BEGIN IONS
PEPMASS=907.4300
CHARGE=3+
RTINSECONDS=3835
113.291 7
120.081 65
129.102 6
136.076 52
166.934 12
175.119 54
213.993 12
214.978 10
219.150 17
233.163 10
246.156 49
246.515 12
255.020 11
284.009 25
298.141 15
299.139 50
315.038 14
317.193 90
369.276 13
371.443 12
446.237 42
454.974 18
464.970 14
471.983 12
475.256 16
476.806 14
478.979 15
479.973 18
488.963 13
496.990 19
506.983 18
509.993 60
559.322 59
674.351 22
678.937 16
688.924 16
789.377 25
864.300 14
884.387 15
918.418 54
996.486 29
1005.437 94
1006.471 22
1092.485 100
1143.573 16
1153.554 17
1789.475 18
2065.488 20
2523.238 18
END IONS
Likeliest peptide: YYQGSQGVIFVLDSASSEDDLEAAR (confidence 90%)
PTMs: none
Molecular formula: C118H178N30O44
Share of listed intensity explained: 52%
Residues the ladder does not order: Y1-I9, F10-A15
Marked peaks:
1092.485 y_10
317.193 y_3
120.081 imm F
559.322 y_5
918.418 y_8
175.119 y_1
136.076 imm Y
299.139 a_2
246.156 y_2
446.237 y_4
996.486 b_9
789.377 y_7
674.351 y_6
475.256 internal FVLD

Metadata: Source organism: Homo sapiens. The proteins had been digested by trypsin. Tandem mass spectra were obtained by HCD.